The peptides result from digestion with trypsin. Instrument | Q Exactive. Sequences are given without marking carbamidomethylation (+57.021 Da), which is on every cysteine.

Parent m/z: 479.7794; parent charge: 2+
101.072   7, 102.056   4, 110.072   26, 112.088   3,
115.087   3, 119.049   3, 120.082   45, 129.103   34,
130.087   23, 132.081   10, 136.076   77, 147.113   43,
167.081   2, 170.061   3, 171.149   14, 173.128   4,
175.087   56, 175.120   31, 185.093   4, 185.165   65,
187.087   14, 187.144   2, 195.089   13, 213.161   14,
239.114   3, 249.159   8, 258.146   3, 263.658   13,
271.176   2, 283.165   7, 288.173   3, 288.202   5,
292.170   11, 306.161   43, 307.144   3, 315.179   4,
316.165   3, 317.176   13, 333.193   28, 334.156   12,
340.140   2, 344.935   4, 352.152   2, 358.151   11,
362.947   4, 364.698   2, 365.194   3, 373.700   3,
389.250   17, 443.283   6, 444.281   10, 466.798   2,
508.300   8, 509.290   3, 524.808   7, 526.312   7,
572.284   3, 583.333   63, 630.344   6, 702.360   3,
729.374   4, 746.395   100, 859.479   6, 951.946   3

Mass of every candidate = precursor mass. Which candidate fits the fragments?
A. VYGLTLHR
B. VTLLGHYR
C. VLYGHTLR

Choose C, VLYGHTLR. Tally of matched b and y ions: 4 for A, 2 for B and 11 for C.

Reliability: 99%
Peak labels: 746.40 y6; 136.08 imm Y; 185.17 a2; 583.33 y5; 175.12 y1; 110.07 imm H; 389.25 y3; 213.16 b2; 263.66 y4++; 195.09 internal GH; 358.15 internal YGH; 292.17 y5++; 508.30 y4-H2O; 526.31 y4; 283.17 y5-H2O++; 859.48 y7; 288.20 y2; 729.37 y6-NH3; 365.19 y6-NH3++; 373.70 y6++; 509.29 y4-NH3; 239.11 internal HT; 112.09 imm R-NH3; 364.70 y6-H2O++; 271.18 y2-NH3